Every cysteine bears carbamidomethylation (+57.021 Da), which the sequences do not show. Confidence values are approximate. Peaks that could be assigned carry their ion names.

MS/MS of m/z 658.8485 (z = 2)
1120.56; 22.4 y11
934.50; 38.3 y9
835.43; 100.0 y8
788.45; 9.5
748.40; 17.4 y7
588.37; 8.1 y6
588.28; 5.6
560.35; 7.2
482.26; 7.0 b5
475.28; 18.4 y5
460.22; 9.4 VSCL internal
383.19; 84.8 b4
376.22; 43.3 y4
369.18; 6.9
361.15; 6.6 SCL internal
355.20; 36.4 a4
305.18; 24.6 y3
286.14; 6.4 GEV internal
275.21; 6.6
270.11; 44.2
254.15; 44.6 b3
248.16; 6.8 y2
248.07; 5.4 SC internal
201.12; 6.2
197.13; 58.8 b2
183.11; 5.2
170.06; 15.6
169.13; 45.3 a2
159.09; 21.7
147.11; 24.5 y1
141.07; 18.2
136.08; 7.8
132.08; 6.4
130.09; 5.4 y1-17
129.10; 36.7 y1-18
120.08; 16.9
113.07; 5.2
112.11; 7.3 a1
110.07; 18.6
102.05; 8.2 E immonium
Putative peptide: (+26.02)-LGGEVSCLVAGTK, 85%
Modified residues: an acetaldehyde adduct on the N-terminus | Mass error: +1.4 ppm | Share of listed intensity explained: 77% | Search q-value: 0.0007 | Source protein: Electron transfer flavoprotein subunit alpha, mitochondrial (ETFA, P13804) | Protein positions: 47-59 | Order taken from the database: L1-G2

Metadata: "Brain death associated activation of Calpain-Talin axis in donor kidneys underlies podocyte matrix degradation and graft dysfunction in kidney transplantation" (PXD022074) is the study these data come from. The sample was sourced from Homo sapiens. Recorded for this sample: run type: fraction series; material: kidney cortex biopsy, pooled; fraction: gel slice 17. Peptides were generated by digestion with trypsin. Mass spectrometer: Q Exactive HF.